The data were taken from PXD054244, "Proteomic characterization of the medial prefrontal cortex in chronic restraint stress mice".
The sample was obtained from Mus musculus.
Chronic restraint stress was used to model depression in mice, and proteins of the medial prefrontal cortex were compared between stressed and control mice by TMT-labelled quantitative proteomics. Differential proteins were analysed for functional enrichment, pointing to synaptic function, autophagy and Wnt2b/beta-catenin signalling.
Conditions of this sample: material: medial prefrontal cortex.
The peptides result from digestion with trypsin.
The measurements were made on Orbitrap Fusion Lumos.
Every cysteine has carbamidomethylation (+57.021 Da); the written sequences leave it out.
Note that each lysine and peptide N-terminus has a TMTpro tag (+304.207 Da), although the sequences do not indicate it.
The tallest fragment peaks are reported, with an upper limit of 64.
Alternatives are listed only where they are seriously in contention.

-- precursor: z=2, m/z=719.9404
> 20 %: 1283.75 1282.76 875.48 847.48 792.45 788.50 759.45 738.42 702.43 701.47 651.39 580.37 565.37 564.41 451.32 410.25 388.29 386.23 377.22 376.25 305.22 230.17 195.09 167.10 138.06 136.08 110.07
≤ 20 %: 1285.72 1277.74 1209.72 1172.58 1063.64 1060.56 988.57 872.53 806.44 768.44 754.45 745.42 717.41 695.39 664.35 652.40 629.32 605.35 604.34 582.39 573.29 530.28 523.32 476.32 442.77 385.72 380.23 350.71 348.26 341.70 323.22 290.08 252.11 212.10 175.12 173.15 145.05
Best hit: AFQSHLK, 99%
Formula: C54[13C]14H109N13[15N]4O16
Share of listed intensity explained: 36%
Backbone bonds with an ion: 6 of 6
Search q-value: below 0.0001
Protein match: Synaptojanin-1 (Synj1, Q8CHC4)
Organism: Mus musculus
Order not shown by the fragments: none
Labelled peaks:
451.32  y1
110.07  immonium H
305.22  whole tag
564.41  y2
738.42  b4
875.48  b5
651.39  b3
701.47  y3
847.48  a5
376.25  b1
788.50  y4
988.57  b6
348.26  a1
523.32  b2
1063.64  y6